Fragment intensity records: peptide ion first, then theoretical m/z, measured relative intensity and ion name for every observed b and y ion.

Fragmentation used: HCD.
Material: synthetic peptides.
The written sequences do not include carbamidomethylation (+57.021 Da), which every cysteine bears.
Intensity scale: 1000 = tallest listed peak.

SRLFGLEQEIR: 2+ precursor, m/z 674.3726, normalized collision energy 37
    peak 175.119 680 = y1
    peak 244.140 240 = b2
    peak 288.203 1000 = y2
    peak 357.224 40 = b3
    peak 417.246 40 = y3
    peak 504.293 80 = b4
    peak 545.304 280 = y4
    peak 561.314 160 = b5
    peak 787.431 120 = y6
    peak 803.441 440 = b7
    peak 844.452 560 = y7
    peak 931.500 200 = b8
    peak 991.521 640 = y8
    peak 1060.542 680 = b9
    peak 1104.605 480 = y9
    peak 1173.626 80 = b10

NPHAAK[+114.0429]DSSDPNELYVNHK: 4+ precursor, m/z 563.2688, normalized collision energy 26
    peak 147.113 70 = y1
    peak 212.103 200 = b2
    peak 284.172 60 = y2
    peak 330.677 110 = y5^2
    peak 349.162 40 = b3
    peak 367.191 130 = b6^2
    peak 387.219 120 = y6^2
    peak 398.215 110 = y3
    peak 412.186 20 = b11^3
    peak 420.199 40 = b4
    peak 424.704 130 = b7^2
    peak 450.201 60 = b12^3
    peak 468.220 60 = b8^2
    peak 491.236 90 = b5
    peak 493.215 50 = b13^3
    peak 497.283 310 = y4
    peak 511.736 50 = b9^2
    peak 557.288 960 = y9^2
    peak 569.250 250 = b10^2
    peak 587.280 90 = y14^3
    peak 614.801 140 = y10^2
    peak 617.776 50 = b11^2
    peak 618.287 80 = b16^3
    peak 634.638 40 = y16^3
    peak 658.318 330 = y11^2
    peak 660.346 1000 = y5
    peak 674.797 180 = b12^2
    peak 680.324 280 = y17^3
    peak 701.833 370 = y12^2
    peak 712.675 160 = y18^3
    peak 739.319 510 = b13^2
    peak 759.347 440 = y13^2
    peak 773.430 220 = y6
    peak 795.861 160 = b14^2
    peak 877.392 80 = b15^2
    peak 902.473 70 = y7
    peak 1113.569 40 = y9

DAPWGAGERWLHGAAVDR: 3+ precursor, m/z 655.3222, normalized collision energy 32
    peak 175.119 170 = y1
    peak 187.071 40 = b2
    peak 363.188 90 = y7^2
    peak 460.251 20 = y4
    peak 470.717 10 = b9^2
    peak 531.289 30 = y5
    peak 588.310 200 = y6
    peak 590.820 60 = y10^2
    peak 683.852 130 = y12^2
    peak 719.371 130 = y13^2
    peak 725.369 90 = y7
    peak 747.882 1000 = y14^2
    peak 838.453 20 = y8
    peak 840.921 590 = y15^2
    peak 889.448 250 = y16^2
    peak 1024.532 20 = y9
    peak 1239.591 20 = b11

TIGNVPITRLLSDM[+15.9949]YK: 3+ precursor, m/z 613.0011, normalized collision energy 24
    peak 215.139 140 = b2
    peak 272.160 10 = b3
    peak 386.203 10 = b4
    peak 457.212 10 = y3
    peak 485.272 30 = b5
    peak 659.271 10 = y5
    peak 676.866 290 = y11^2
    peak 726.400 40 = y12^2
    peak 783.421 40 = y13^2
    peak 811.932 1000 = y14^2
    peak 868.474 10 = y15^2

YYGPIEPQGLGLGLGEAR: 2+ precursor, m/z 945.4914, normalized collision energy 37
    peak 175.119 80 = y1
    peak 246.156 140 = y2
    peak 327.134 30 = b2
    peak 384.155 60 = b3
    peak 432.220 60 = y4
    peak 545.304 30 = y5
    peak 584.328 30 = y12^2
    peak 602.326 120 = y6
    peak 715.410 50 = y7
    peak 772.431 200 = y8
    peak 885.515 50 = y9
    peak 942.537 210 = y10
    peak 1070.595 40 = y11
    peak 1167.648 1000 = y12
    peak 1296.691 150 = y13
    peak 1409.775 40 = y14
    peak 1506.828 20 = y15
    peak 1563.849 40 = y16

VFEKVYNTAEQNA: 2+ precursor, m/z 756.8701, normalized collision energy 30
    peak 204.098 1000 = y2
    peak 247.144 780 = b2
    peak 332.156 520 = y3
    peak 376.187 270 = b3
    peak 461.199 130 = y4
    peak 491.256 180 = b8^2
    peak 504.282 410 = b4
    peak 526.774 110 = b9^2
    peak 532.236 50 = y5
    peak 591.295 210 = b10^2
    peak 603.350 800 = b5
    peak 633.284 60 = y6
    peak 655.325 90 = b11^2
    peak 712.346 60 = b12^2
    peak 747.327 80 = y7
    peak 766.413 550 = b6
    peak 880.456 330 = b7
    peak 981.504 300 = b8
    peak 1052.541 390 = b9
    peak 1137.553 80 = y10
    peak 1181.584 500 = b10
    peak 1266.596 60 = y11
    peak 1309.642 170 = b11

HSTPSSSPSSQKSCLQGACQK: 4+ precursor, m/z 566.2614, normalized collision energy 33
    peak 147.113 190 = y1
    peak 225.098 300 = b2
    peak 255.619 90 = b5^2
    peak 275.171 90 = y2
    peak 326.146 380 = b3
    peak 435.202 280 = y3
    peak 506.239 90 = y4
    peak 510.231 340 = b5
    peak 526.917 510 = y14^3
    peak 563.261 820 = y5
    peak 590.284 180 = y10^2
    peak 597.263 180 = b6
    peak 654.313 180 = y11^2
    peak 684.295 420 = b7
    peak 691.319 270 = y6
    peak 697.829 430 = y12^2
    peak 741.345 810 = y13^2
    peak 789.872 1000 = y14^2
    peak 804.403 150 = y7
    peak 964.434 170 = y8
    peak 1051.466 530 = y9

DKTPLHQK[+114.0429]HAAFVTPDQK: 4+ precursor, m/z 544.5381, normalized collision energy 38
    peak 147.113 230 = y1
    peak 244.129 400 = b2
    peak 275.171 370 = y2
    peak 345.177 230 = b3
    peak 390.198 250 = y3
    peak 400.548 50 = b9^3
    peak 442.230 50 = b4
    peak 447.906 120 = b11^3
    peak 487.251 1000 = y4
    peak 555.314 50 = b5
    peak 588.299 510 = y5
    peak 600.318 120 = b9^2
    peak 635.836 70 = b10^2
    peak 671.355 230 = b11^2
    peak 687.367 230 = y6
    peak 692.373 70 = b6
    peak 744.889 210 = b12^2
    peak 794.423 50 = b13^2
    peak 820.431 70 = b7
    peak 834.436 170 = y7
    peak 905.473 80 = y8
    peak 976.510 70 = y9

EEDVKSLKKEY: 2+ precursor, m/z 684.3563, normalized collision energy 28
    peak 182.081 60 = y1
    peak 259.092 80 = b2
    peak 311.124 110 = y2
    peak 374.119 240 = b3
    peak 439.219 290 = y3
    peak 448.266 30 = y7^2
    peak 473.188 110 = b4
    peak 497.800 190 = y8^2
    peak 529.298 230 = b9^2
    peak 555.314 240 = y9^2
    peak 567.314 140 = y4
    peak 593.819 1000 = b10^2
    peak 601.283 20 = b5
    peak 619.835 160 = y10^2
    peak 680.398 60 = y5
    peak 688.315 80 = b6
    peak 767.430 270 = y6
    peak 801.399 120 = b7
    peak 895.525 320 = y7
    peak 929.494 140 = b8
    peak 994.593 130 = y8
    peak 1057.589 210 = b9
    peak 1109.620 100 = y9

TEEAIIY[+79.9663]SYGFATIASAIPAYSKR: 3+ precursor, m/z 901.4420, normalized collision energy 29
    peak 175.119 50 = y1
    peak 231.098 370 = b2
    peak 360.140 270 = b3
    peak 361.203 60 = y6^2
    peak 390.246 40 = y3
    peak 431.177 430 = b4
    peak 544.261 160 = b5
    peak 624.346 50 = y5
    peak 657.345 80 = b6
    peak 721.399 1000 = y6
    peak 776.928 60 = y15^2
    peak 834.483 180 = y7
    peak 901.975 110 = y17^2
    peak 905.520 180 = y8
    peak 992.552 310 = y9
    peak 1063.589 450 = y10
    peak 1080.032 230 = y19^2
    peak 1136.574 90 = y20^2
    peak 1176.674 70 = y11
    peak 1207.492 50 = b10
    peak 1277.721 120 = y12
    peak 1348.758 90 = y13
    peak 1552.848 70 = y15